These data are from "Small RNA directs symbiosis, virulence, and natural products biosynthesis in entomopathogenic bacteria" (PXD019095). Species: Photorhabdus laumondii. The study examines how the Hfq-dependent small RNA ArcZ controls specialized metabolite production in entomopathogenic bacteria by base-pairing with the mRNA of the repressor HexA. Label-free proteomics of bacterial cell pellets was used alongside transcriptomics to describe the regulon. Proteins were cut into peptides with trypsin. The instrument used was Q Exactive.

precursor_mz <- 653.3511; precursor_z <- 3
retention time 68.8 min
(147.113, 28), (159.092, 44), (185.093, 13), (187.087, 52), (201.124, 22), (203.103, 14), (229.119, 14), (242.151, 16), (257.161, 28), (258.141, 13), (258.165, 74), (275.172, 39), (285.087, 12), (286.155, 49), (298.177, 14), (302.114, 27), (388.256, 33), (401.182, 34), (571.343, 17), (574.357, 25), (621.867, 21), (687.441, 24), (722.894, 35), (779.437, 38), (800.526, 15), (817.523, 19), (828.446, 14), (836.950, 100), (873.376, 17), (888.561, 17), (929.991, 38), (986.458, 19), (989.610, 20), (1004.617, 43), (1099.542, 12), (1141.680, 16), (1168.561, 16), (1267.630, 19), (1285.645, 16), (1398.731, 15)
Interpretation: VWDLSDTHGFILSVIQK [0.99]
Mods: none; Formula: C91H140N22O26; Theoretical neutral mass: 1957.0309 Da; Precursor mass error: +0.3 ppm; Explained intensity: 65%; Cleavages seen: 13 of 16; Order taken from the database: S5-D6, G9-F10, S13-V14
Matched peaks:
(147.113, 28) "y1", (159.092, 44) "W immonium", (185.093, 13) "unknown", (187.087, 52) "unknown", (201.124, 22) "LS internal", (203.103, 14) "unknown", (229.119, 14) "DL internal", (242.151, 16) "IQ internal", (257.161, 28) "y2-H2O", (258.141, 13) "unknown", (258.165, 74) "unknown", (275.172, 39) "y2", (285.087, 12) "unknown", (286.155, 49) "b2", (298.177, 14) "unknown", (302.114, 27) "WD internal", (388.256, 33) "y3", (401.182, 34) "b3", (571.343, 17) "y10++", (574.357, 25) "y5", (621.867, 21) "y11++", (687.441, 24) "y6", (722.894, 35) "y13++", (779.437, 38) "y14++", (800.526, 15) "y7", (817.523, 19) "unknown", (828.446, 14) "unknown", (836.950, 100) "y15++", (873.376, 17) "unknown", (888.561, 17) "unknown", (929.991, 38) "y16++", (986.458, 19) "unknown", (989.610, 20) "unknown", (1004.617, 43) "y9", (1099.542, 12) "unknown", (1141.680, 16) "y10", (1168.561, 16) "unknown", (1267.630, 19) "unknown", (1285.645, 16) "unknown", (1398.731, 15) "unknown"